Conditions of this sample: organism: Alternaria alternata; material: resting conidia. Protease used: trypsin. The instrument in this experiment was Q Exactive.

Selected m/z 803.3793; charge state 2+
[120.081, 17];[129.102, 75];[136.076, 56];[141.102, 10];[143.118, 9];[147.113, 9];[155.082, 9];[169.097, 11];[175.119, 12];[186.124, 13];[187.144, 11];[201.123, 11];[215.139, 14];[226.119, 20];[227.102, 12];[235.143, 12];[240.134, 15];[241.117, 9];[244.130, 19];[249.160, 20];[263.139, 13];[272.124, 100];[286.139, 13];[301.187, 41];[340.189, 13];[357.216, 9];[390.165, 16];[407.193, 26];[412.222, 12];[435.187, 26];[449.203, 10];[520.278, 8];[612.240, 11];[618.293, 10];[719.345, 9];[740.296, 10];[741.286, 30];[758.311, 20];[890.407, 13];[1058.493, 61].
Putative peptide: GDVYIPAGNTGMEPGK
Confidence in the match: secure
Competing matches: none in contention
PTMs: none
Formula: C69H108N18O24S
Mass error: -4.0 ppm
Matched intensity: 68%
Bonds covered: 8 of 15
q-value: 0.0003
Peptide ends: one end was not made by the enzyme
Labelled peaks:
ion	m/z
y1	147.113
y3	301.187
y6	618.293
y7	719.345
y9	890.407
y11	1058.493
b3	272.124
b4	435.187
y1-H2O	129.102
y2-H2O	186.124
y4-H2O	412.222
a3	244.130
a4	407.193
int PA-CO	141.102
int PG	155.082
int PA	169.097
int PAG	226.119
int EP	227.102
int VY-CO	235.143
int VY	263.139
imm. Y	136.076